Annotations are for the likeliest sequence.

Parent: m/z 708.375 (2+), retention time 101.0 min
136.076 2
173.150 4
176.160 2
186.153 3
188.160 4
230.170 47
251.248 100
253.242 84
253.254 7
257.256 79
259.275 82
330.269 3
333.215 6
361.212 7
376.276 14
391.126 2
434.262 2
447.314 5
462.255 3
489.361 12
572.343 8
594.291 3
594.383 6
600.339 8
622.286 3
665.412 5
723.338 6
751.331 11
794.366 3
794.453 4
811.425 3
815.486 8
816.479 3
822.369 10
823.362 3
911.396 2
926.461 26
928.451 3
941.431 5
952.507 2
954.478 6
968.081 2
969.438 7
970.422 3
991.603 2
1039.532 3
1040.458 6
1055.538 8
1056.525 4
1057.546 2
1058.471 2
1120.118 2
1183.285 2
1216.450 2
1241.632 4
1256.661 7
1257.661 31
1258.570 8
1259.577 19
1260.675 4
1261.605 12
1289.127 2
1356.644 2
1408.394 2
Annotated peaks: tag ion (230.170) | y1 (376.276) | b4 (751.331) | b5 (822.369) | y7 (1055.538) | b6 (969.438) | b1 (361.212) | b7 (1040.458) | y6 (954.478) | y3 (594.383) | y4(2+) (333.215) | a4 (723.338) | y4 (665.412) | y2 (447.314) | y5 (794.453) | b2 (462.255) | a3 (594.291) | b3 (622.286) | a2 (434.262)
Assignment: [TMT6plex]-MTC[Carbamidomethyl]EAFAK[TMT6plex]
P(correct): 90%
Modifications: a TMT 6/10/11-plex tag on the N-terminus, carbamidomethylation on C3 and a TMT 6/10/11-plex tag on K8; Formula: C56[13C]8H104N12[15N]2O17S2; Bonds covered: 7 of 7; From protein: Uncharacterized protein (MGAL_10B005399, A0A8B6FD06); Protein positions: 521-528; Observed mass: 1414.735 Da; Residues the ladder does not order: none

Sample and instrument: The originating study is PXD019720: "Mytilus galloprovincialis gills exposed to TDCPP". The sample derives from Mytilus galloprovincialis. The sample: run type: fraction series; material: gills; mixed conditions: control, solvent control (acetone) and TDCPP 10 µg/L at 7 and 28 days; extract: high pH reversed-phase peptide fraction; fraction: fraction 5. The sample was digested using trypsin. Acquired on LTQ Orbitrap Elite.